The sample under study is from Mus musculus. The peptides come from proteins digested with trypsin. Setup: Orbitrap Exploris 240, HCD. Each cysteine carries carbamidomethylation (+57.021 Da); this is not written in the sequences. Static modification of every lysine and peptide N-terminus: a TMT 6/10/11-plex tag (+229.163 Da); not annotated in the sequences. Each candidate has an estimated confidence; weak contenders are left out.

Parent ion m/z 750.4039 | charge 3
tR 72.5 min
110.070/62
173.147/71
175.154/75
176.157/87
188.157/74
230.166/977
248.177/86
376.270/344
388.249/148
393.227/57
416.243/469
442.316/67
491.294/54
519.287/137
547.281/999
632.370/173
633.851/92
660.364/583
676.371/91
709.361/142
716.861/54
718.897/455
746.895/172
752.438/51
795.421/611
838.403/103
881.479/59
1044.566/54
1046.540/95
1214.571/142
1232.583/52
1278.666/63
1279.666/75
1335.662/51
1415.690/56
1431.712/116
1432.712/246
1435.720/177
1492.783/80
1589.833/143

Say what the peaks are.
tag ion 230.166
y1 376.270
a1 388.249
b1 416.243
y2 491.294
a2 519.287
b2 547.281
a3 632.370
y7^2+ 633.851
b3 660.364
y4 709.361
y9^2+ 746.895
internal PPEAK 752.438
y10^2+ 795.421
y5 838.403
internal PPEAKE 881.479
y9 1492.783
y10 1589.833

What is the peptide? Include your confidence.
WMIPPEAKESMDK (99%)

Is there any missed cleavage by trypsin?
1, after K8.